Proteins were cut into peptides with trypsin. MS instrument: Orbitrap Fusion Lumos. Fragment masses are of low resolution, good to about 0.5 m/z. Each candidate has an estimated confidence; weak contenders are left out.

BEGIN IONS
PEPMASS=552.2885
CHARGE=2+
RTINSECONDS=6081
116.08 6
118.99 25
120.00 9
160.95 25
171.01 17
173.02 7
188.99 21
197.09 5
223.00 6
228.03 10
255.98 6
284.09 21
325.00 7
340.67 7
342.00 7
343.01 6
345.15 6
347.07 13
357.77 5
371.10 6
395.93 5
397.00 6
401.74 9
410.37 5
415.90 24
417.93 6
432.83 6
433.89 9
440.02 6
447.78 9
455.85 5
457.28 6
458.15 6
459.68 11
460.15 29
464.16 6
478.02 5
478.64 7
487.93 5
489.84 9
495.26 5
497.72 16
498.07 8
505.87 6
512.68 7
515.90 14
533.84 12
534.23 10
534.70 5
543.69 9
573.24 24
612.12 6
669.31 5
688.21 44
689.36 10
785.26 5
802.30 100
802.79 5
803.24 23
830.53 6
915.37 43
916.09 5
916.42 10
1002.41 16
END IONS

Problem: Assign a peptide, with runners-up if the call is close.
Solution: TSLNDLLRGD
Certainty: 0.99
Competing matches: none

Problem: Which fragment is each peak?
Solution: 802.30 -> y7+, 688.21 -> y6+, 915.37 -> y8+, 460.15 -> y4+, 160.95 -> a2+, 573.24 -> y5+, 188.99 -> b2+, 284.09 -> b3-H2O+, 171.01 -> b2-H2O+, 1002.41 -> y9+, 347.07 -> y3+, 689.36 -> y6+ 13C, 401.74 -> y7++, 173.02 -> y2-H2O+, 458.15 -> y8++, 785.26 -> y7-NH3+

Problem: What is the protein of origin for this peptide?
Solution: 2,3,4,5-tetrahydropyridine-2,6-dicarboxylate N-succinyltransferase (dapD, Q0KA05), residues 266 to 275.

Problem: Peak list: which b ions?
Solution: b2.

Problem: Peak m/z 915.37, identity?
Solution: The peak at m/z 915.37 is the ion y8+, which here means the last 8 residues (LNDLLRGD), charge 1+.

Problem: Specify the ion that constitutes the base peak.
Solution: Peak m/z 802.30 -> y7+: the last 7 residues (NDLLRGD), charge 1+.